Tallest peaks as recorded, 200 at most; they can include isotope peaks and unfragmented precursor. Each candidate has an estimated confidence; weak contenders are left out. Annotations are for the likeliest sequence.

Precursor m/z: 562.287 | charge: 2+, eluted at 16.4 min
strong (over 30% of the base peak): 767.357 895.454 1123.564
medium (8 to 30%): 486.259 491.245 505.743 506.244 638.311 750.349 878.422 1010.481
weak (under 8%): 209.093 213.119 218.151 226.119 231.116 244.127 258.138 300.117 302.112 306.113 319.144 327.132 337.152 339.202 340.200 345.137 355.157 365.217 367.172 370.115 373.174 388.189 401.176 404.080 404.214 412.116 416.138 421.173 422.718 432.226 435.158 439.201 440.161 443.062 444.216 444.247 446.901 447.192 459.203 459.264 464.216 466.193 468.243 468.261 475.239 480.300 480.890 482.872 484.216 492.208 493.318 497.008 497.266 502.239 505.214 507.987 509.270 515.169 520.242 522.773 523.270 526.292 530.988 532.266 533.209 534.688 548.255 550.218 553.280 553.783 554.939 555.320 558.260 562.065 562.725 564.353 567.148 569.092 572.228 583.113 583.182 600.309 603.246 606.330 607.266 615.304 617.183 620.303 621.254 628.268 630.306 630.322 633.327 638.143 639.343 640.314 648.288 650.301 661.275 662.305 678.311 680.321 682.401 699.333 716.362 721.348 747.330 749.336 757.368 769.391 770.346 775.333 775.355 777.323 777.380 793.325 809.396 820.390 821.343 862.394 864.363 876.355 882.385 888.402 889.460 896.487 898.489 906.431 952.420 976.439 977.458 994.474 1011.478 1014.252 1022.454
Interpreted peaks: 218.151 -> y2 | 339.202 -> b3-H2O | 373.174 -> internal DKE | 404.214 -> y4 | 421.173 -> internal EFSG | 468.243 -> b4-H2O | 486.259 -> b4 | 491.245 -> y5 | 505.743 -> y9++ | 506.244 -> y9++ iso1 | 520.242 -> internal DKEF | 553.280 -> precursor-H2O++ | 553.783 -> precursor-H2O++ iso1 | 620.303 -> y6-H2O | 633.327 -> b5 | 638.311 -> y6 | 767.357 -> y7 | 777.380 -> b7 | 878.422 -> y8-NH3 | 888.402 -> b8-H2O | 895.454 -> y8 | 906.431 -> b8 | 977.458 -> b9 | 1010.481 -> y9 | 1011.478 -> y9 iso1 | 1123.564 -> precursor
Best hit: LDKEFSGEAK
How sure: near certain, 99%
Molecular formula: C49H78N12O18
Protein match: Energy-dependent translational throttle protein EttA (ettA, A0A0H3CA59)
Precursor neutral mass: 1122.559 Da
Termini: one end was not made by the enzyme
Stretches of unproven order: none

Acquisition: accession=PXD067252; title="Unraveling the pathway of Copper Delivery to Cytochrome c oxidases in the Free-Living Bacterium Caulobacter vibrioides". In terms of species, the sample is from Caulobacter vibrioides NA1000. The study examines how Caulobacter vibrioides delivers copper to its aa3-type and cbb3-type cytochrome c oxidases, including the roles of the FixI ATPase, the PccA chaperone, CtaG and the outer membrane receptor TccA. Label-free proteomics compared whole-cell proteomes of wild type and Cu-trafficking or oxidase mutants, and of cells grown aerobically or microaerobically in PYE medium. The sample: strain: NA1000; material: whole cells. The proteins underwent trypsin digestion. Spectra were acquired on timsTOF Pro.